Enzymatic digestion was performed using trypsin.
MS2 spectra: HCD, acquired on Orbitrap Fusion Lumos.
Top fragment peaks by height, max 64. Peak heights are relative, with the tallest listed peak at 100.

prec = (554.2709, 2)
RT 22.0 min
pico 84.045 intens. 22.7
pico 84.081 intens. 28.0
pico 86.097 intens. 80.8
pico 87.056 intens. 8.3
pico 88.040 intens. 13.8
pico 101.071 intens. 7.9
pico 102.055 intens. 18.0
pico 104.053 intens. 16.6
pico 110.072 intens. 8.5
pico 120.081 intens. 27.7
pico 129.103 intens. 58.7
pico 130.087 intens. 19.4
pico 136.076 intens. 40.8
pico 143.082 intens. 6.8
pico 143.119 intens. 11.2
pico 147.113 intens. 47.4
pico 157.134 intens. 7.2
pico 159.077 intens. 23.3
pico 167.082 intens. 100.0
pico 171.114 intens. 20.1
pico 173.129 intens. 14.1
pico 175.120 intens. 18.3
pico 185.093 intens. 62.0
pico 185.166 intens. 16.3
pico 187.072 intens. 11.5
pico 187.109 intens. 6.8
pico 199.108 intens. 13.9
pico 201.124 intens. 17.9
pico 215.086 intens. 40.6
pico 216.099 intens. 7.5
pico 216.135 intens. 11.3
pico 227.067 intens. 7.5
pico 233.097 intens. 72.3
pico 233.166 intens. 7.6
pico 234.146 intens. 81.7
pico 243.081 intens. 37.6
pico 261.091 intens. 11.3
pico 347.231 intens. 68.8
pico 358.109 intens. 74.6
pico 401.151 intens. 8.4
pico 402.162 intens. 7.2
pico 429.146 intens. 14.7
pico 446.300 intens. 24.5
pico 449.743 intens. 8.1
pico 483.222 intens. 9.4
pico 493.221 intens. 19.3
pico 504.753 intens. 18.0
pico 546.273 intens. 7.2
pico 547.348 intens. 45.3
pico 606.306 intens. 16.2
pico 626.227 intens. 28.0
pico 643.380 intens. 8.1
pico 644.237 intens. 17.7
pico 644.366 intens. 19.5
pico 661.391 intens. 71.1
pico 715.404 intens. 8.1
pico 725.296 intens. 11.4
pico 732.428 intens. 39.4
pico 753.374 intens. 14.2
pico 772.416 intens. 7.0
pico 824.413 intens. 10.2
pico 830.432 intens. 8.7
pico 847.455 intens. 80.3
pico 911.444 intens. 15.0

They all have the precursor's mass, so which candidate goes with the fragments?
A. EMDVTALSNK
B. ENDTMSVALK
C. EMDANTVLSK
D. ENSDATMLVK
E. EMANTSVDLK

Answer: C
Compare the matched b and y ions: 4 for A, 1 for B, 9 for C, 1 for D and 3 for E.

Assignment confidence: 0.99
Fragment annotation: 84.045 [immonium E-H2O], 84.081 [immonium K-NH3], 86.097 [immonium L/I], 87.056 [immonium N], 88.040 [immonium D], 102.055 [a1], 104.053 [immonium M], 129.103 [y1-H2O], 130.087 [y1-NH3], 147.113 [y1], 159.077 [int(DA-CO)], 173.129 [int(TV-CO)], 187.072 [int(DA)], 201.124 [int(TV)], 216.099 [int(NT)], 216.135 [y2-H2O], 233.097 [a2], 234.146 [y2], 243.081 [b2-H2O], 261.091 [b2], 347.231 [y3], 358.109 [b3-H2O], 402.162 [int(DANT)], 429.146 [b4-H2O], 446.300 [y4], 547.348 [y5], 643.380 [y6-H2O], 644.237 [b6-H2O], 644.366 [y6-NH3], 661.391 [y6], 715.404 [y7-NH3], 732.428 [y7], 830.432 [y8-NH3], 847.455 [y8]